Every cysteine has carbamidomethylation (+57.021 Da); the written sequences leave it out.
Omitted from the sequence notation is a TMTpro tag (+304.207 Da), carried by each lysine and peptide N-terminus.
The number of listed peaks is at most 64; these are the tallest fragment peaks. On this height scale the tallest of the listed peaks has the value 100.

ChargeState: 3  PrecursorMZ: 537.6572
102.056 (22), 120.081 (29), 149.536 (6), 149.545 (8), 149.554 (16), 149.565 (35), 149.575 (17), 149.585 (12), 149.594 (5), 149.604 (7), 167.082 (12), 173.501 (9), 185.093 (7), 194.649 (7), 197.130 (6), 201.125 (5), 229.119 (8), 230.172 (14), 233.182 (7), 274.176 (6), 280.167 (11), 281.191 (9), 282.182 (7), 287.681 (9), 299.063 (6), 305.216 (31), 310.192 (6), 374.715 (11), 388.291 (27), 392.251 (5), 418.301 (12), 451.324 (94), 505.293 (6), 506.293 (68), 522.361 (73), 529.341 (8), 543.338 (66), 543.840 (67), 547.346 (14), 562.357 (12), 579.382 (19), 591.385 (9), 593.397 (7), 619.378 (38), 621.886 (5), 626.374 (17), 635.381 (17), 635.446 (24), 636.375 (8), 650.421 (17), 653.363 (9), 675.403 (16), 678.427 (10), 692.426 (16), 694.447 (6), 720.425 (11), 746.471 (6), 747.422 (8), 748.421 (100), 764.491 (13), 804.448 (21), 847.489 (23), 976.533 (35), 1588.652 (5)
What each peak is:
451.324  y1
522.361  y2
635.446  y3
764.491  y4
392.251  b1
506.293  b2
619.378  b3
748.421  b4
847.489  b5
976.533  b6
591.385  a3
720.425  a4
102.056  imm E
305.216  tag ion
Best candidate: SNLEVEIAK (confidence 99%)
Elemental formula: C59[13C]14H125N13[15N]4O22
Calculated monoisotopic mass: 1609.9536 Da
Precursor error: -2.4 ppm
Share of listed intensity explained: 45%
Bond coverage: 8 of 8
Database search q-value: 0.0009
Protein match: CD2-associated protein (Cd2ap, Q9JLQ0)
Residues: 621-629

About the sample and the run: The sample under study is from Mus musculus. Proteolysis was carried out with trypsin. Fragmentation was carried out by HCD, with Orbitrap Fusion as the instrument.